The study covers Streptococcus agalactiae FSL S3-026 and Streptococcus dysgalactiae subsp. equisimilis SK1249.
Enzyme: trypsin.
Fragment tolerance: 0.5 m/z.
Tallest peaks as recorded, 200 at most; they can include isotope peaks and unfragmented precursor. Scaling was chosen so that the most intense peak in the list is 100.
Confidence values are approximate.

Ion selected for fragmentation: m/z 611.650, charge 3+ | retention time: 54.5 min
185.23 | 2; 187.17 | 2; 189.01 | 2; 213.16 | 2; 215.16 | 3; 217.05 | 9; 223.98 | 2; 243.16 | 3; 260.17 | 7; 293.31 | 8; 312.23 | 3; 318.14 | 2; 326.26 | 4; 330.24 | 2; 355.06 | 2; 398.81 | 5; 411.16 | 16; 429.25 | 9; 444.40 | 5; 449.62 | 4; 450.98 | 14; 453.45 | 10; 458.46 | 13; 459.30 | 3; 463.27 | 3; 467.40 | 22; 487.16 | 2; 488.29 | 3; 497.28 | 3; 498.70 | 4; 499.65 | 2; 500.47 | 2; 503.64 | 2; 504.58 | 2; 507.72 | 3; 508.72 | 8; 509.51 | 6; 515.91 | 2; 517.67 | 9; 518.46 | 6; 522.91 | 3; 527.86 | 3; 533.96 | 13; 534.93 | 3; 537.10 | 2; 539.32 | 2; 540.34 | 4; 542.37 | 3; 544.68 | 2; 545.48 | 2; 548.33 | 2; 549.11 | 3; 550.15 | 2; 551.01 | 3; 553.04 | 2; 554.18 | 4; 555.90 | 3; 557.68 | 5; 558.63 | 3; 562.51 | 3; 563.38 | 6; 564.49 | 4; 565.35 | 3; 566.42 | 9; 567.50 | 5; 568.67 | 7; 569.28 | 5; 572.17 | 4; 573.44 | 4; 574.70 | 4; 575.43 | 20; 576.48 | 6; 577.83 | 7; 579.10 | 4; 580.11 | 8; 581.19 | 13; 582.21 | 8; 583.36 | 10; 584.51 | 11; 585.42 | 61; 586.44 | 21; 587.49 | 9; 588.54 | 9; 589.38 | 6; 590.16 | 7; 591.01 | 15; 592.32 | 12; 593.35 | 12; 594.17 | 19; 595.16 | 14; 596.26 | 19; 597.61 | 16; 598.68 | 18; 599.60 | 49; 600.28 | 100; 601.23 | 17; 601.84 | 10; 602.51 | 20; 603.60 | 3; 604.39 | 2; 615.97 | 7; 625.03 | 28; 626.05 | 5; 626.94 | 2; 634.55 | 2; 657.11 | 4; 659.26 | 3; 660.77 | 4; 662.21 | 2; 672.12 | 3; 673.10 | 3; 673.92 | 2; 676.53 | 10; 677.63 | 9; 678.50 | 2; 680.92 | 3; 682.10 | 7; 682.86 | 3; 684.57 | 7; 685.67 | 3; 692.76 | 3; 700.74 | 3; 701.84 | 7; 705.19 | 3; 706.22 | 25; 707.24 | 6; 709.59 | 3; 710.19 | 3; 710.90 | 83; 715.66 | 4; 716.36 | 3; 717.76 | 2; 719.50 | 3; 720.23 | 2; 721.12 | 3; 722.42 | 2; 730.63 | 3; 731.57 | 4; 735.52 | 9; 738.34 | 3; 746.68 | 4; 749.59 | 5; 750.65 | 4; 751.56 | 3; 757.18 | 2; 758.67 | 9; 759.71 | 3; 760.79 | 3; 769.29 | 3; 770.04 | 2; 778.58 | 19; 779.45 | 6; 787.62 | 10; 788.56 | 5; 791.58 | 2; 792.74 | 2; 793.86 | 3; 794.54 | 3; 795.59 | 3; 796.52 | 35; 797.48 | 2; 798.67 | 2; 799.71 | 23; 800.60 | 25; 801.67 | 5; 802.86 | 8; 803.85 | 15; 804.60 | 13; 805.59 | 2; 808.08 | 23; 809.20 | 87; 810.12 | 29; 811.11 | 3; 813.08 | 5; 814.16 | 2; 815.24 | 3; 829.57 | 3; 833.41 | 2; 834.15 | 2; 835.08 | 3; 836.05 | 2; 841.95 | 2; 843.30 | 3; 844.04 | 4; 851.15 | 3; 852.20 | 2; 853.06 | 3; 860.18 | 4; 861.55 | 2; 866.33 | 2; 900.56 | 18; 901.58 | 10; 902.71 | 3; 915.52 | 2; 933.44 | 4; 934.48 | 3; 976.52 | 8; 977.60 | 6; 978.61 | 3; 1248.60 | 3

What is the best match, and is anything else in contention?
SETYTHTLTDVPIDIK, almost certain, 99%

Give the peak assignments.
217.05 is b2 | 260.17 is y2 | 293.31 is y5^2 | 318.14 is b3 | 450.98 is y8^2 | 458.46 is b8-H2O^2 | 467.40 is b8^2 | 488.29 is y4 | 517.67 is b9^2 | 566.42 is b10-H2O^2 | 575.43 is b10^2 | 585.42 is y5 | 586.44 is y5 isotope | 625.03 is b11^2 | 684.57 is y6 | 685.67 is y6 isotope | 758.67 is y13^2 | 778.58 is b14-H2O^2 | 787.62 is b14^2 | 809.20 is y14^2 | 900.56 is y8 | 901.58 is y8 isotope | 933.44 is b8 | 934.48 is b8 isotope | 1248.60 is b11

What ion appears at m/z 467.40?
The ion observed at m/z 467.40 is b8^2. It represents the first 8 residues (SETYTHTL), charge 2+.